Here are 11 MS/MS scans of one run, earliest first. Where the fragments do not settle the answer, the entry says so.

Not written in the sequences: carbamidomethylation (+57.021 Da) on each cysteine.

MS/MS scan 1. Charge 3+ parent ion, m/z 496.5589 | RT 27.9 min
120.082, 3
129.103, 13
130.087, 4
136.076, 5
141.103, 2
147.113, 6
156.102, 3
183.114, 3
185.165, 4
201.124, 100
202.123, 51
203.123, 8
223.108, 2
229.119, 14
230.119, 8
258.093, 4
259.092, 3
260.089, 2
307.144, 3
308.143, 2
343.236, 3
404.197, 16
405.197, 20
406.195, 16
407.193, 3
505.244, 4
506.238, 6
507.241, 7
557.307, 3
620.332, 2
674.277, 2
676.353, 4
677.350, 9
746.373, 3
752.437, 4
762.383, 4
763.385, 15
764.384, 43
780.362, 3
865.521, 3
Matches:
1. TREGN(+0.98)DLYMEMK [low]
Measured neutral mass: 1486.655 Da
Ions assigned: y1-H2O+ = 129.103 | y1-NH3+ = 130.087 | Y immonium = 136.076 | y1+ = 147.113 | y3+ = 407.193 | b6+ = 674.277

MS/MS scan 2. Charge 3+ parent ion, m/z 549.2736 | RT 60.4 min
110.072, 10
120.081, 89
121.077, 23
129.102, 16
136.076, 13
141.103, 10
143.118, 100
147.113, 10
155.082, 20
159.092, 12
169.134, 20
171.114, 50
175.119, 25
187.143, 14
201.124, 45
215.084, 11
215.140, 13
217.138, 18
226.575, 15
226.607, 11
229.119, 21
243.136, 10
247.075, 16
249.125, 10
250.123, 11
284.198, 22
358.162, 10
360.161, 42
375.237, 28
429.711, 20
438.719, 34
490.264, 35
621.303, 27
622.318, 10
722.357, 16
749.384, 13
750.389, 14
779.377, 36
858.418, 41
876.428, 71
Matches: not identified
Measured neutral mass: 1644.799 Da

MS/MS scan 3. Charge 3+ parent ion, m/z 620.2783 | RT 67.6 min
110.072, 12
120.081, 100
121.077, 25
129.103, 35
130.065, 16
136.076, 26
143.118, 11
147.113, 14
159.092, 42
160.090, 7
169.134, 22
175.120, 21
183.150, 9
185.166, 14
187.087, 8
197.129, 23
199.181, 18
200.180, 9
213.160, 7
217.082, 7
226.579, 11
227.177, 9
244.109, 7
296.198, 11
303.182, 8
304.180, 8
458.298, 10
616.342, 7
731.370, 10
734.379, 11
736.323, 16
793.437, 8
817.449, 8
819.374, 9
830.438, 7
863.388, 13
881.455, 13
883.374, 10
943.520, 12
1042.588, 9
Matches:
1. DEKDLFDIM(+15.99)DDW(+31.99)LR [very low]
Measured neutral mass: 1857.813 Da
Ions assigned: F immonium = 120.081 | W immonium = 159.092 | y1+ = 175.120 | b3++ = 187.087 | a2+ = 217.082 | y5+ = 736.323 | b7+ = 863.388 | y6+ = 883.374

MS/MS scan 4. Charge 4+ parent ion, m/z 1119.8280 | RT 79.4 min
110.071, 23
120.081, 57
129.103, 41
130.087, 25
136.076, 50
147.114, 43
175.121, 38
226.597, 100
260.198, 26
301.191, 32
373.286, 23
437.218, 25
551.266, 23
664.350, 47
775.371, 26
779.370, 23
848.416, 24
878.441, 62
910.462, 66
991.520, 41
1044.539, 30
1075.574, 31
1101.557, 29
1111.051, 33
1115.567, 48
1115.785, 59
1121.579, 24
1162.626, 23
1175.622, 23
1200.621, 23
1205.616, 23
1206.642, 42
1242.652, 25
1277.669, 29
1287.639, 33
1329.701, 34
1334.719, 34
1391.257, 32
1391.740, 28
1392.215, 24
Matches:
1. LGEHNIDVLEGNEQFINAAKIITHPNFNGNTLDN(+0.98)DIMLIK [low]
2. LGEHNIDVLEGNEQFINAAKIITHPNFN(+0.98)GNTLDNDIMLIK [very low]
3. LGEHNIDVLEGNEQFINAAKIITHPN(+0.98)FNGNTLDNDIMLIK [very low]
4. LGEHNIDVLEGNEQFINAAKIITHPNFNGN(+0.98)TLDNDIMLIK [very low]
Measured neutral mass: 4475.283 Da
Ions assigned (best match): H immonium = 110.071 | F immonium = 120.081 | y1-H2O+ = 129.103 | y1-NH3+ = 130.087 | y1+ = 147.114 | y2+ = 260.198 | y3+ = 373.286 | b4+ = 437.218 | b5+ = 551.266 | b6+ = 664.350 | b7+ = 779.370 | b15++ = 848.416 | b8+ = 878.441 | y16++ = 910.462 | b9+ = 991.520 | y9+ = 1075.574 | precursor-NH3++++ = 1115.567 | y21++ = 1206.642 | y23++ = 1277.669 | y12-H2O+ = 1329.701 | y24++ = 1334.719 | y25++ = 1391.257

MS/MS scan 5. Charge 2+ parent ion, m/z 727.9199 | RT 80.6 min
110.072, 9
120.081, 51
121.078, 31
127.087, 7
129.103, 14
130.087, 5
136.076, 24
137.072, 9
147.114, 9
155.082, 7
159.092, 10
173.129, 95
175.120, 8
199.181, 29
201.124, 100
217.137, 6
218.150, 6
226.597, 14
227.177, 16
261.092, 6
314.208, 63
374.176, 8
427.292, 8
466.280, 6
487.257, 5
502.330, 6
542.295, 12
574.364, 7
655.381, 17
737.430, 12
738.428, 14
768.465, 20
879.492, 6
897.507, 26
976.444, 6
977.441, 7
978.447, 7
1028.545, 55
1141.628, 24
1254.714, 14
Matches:
1. TVLIMELIN(-17.03)NIAK [very low]
2. TVLIMELINN(-17.03)IAK [very low]
Measured neutral mass: 1453.825 Da
Ions assigned (best match): y1-H2O+ = 129.103 | y1-NH3+ = 130.087 | y1+ = 147.114 | a2+ = 173.129 | int(LI-CO) = 199.181 | b2+ = 201.124 | y2+ = 218.150 | int(LI) = 227.177 | int(ME) = 261.092 | b3+ = 314.208 | int(IME) = 374.176 | b4+ = 427.292 | int(LIME) = 487.257 | y5+ = 542.295 | y6+ = 655.381 | y7+ = 768.465 | y8-H2O+ = 879.492 | y8+ = 897.507 | y9+ = 1028.545 | y10+ = 1141.628 | y11+ = 1254.714

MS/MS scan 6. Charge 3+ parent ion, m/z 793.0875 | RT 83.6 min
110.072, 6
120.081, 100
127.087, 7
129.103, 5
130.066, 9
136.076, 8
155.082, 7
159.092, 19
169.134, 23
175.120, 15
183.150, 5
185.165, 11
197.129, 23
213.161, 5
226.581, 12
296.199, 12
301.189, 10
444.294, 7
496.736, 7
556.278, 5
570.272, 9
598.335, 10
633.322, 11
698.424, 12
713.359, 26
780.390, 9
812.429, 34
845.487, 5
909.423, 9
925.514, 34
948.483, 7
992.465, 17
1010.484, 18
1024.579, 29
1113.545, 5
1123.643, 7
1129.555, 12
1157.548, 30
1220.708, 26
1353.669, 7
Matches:
1. RMPTFFETFPVVLVDGD(-18.01)GIVR [fairly high]
Error: +4.5 ppm; Cleavages seen: 13 of 20; Measured neutral mass: 2376.241 Da
Ions assigned: F immonium = 120.081 | int(PV-CO) = 169.134 | y1+ = 175.120 | int(VL-CO) = 185.165 | int(PV) = 197.129 | int(VL) = 213.161 | int(PVV) = 296.199 | y4+ = 444.294 | b8-H2O++ = 496.736 | b9-H2O++ = 570.272 | y6+ = 598.335 | b5+ = 633.322 | y7+ = 713.359 | b6+ = 780.390 | y8+ = 812.429 | b7+ = 909.423 | y9+ = 925.514 | b8-H2O+ = 992.465 | b8+ = 1010.484 | y10+ = 1024.579 | y11+ = 1123.643 | a9+ = 1129.555 | b9+ = 1157.548 | y12+ = 1220.708 | b11+ = 1353.669

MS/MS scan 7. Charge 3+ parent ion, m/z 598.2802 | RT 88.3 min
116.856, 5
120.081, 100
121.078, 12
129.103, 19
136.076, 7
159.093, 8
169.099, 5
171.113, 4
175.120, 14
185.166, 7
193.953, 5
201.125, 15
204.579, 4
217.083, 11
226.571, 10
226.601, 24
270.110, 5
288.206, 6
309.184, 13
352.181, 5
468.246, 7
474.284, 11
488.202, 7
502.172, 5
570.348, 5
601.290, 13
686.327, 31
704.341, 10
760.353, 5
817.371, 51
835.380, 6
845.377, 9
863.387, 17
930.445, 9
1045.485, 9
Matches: no confident match
Measured neutral mass: 1791.819 Da

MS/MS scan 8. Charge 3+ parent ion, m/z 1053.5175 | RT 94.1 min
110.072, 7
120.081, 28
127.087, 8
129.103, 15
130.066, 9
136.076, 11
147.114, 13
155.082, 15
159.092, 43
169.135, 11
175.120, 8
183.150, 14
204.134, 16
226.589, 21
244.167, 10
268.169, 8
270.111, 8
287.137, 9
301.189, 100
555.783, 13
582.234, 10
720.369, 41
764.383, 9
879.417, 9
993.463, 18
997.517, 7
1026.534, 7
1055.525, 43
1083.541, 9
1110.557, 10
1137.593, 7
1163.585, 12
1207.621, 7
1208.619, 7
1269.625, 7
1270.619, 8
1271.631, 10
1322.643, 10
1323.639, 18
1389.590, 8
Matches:
1. GPIENLFDHLADPVANN(+0.98)AWSYATNFVPGK [very low]
2. GPIENLFDHLADPVANNAWSYATN(+0.98)FVPGK [very low]
3. GPIENLFDHLADPVAN(+0.98)NAWSYATNFVPGK [very low]
4. GPIENLFDHLADPVANNAWSYATNFVPGK picked at isotope +1 [very low]
Measured neutral mass: 3157.531 Da
Ions assigned (best match): H immonium = 110.072 | F immonium = 120.081 | a2+ = 127.087 | y1-H2O+ = 129.103 | Y immonium = 136.076 | y1+ = 147.114 | b2+ = 155.082 | W immonium = 159.092 | y2+ = 204.134 | b3+ = 268.169 | int(ATN) = 287.137 | y3+ = 301.189 | y10+ = 1083.541 | b11+ = 1207.621 | b11+ 13C = 1208.619 | y11+ = 1269.625 | y11+ 13C = 1270.619 | y11+ 13C2 = 1271.631 | b12+ = 1322.643 | y12-NH3+ = 1323.639

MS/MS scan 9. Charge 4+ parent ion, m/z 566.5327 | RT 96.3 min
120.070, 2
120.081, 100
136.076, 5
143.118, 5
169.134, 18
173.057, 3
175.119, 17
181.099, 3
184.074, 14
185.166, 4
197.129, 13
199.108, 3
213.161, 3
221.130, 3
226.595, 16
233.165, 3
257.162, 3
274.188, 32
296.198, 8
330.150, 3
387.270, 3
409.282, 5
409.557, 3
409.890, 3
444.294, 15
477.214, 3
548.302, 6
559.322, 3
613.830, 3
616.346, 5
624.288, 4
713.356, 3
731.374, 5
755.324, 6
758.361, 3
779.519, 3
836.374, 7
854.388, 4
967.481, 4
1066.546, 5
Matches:
1. MPTFFETFPVVLVDGDGIVR with an aluminium ion in place of three protons (+23.958 Da) (unlocalised) [fairly high]
Measured neutral mass: 2262.102 Da
Ions assigned: F immonium = 120.081 | int(PV-CO) = 169.134 | int(GD) = 173.057 | y1+ = 175.119 | int(PT-H2O) = 181.099 | int(VL-CO) = 185.166 | int(PV) = 197.129 | int(PT) = 199.108 | int(VL) = 213.161 | y2-NH3+ = 257.162 | y2+ = 274.188 | int(PVV) = 296.198 | b3+ = 330.150 | y3+ = 387.270 | int(PVVL) = 409.282 | y4+ = 444.294 | b4+ = 477.214 | y5+ = 559.322 | y6+ = 616.346 | b5+ = 624.288 | y7+ = 755.324 | b7-H2O+ = 836.374 | b7+ = 854.388 | y9+ = 967.481 | y10+ = 1066.546

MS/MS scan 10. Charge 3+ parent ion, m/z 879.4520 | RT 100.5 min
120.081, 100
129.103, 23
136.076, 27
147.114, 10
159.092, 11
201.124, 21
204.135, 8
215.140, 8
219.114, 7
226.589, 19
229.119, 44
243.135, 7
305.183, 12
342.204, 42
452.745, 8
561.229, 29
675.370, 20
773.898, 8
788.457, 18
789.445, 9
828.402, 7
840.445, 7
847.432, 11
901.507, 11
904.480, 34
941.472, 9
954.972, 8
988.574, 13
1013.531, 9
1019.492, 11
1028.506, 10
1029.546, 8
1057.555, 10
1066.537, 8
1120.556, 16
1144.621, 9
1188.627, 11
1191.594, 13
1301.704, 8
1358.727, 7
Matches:
1. DLLYPGGSFDPLGLATDPEAFAELK [fairly high]
Error: +10.8 ppm; Cleavages seen: 7 of 24; Measured neutral mass: 2635.334 Da
Ions assigned: F immonium = 120.081 | y1-H2O+ = 129.103 | Y immonium = 136.076 | y1+ = 147.114 | a2+ = 201.124 | int(EL-CO) = 215.140 | int(AF) = 219.114 | b2+ = 229.119 | int(EL) = 243.135 | b3+ = 342.204 | y8++ = 452.745 | int(PGGSFD) = 561.229 | y8+ = 904.480 | y21++ = 1066.537 | y10+ = 1120.556 | y11+ = 1191.594

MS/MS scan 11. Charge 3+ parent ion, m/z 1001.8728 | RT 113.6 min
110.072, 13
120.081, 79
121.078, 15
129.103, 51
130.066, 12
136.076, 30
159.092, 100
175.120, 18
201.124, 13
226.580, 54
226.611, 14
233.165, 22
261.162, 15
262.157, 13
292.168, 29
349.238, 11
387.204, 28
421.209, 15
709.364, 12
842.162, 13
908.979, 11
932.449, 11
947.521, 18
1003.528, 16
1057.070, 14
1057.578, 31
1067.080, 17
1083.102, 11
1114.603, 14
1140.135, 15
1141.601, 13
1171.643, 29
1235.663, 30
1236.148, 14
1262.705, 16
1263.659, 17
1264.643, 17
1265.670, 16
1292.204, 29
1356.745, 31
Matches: none found
Measured neutral mass: 3002.597 Da

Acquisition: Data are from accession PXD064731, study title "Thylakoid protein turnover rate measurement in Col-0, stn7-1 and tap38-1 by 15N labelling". Taxonomy: Arabidopsis thaliana. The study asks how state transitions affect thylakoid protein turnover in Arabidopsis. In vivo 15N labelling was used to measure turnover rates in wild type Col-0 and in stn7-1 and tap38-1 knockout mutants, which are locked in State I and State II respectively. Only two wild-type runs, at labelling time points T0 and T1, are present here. Experimental condition: strain: Col-0; genotype: wild type; treatment: 15N metabolic labelling. Enzyme: trypsin. Fragmentation was carried out by HCD, with Orbitrap Exploris 240 as the instrument.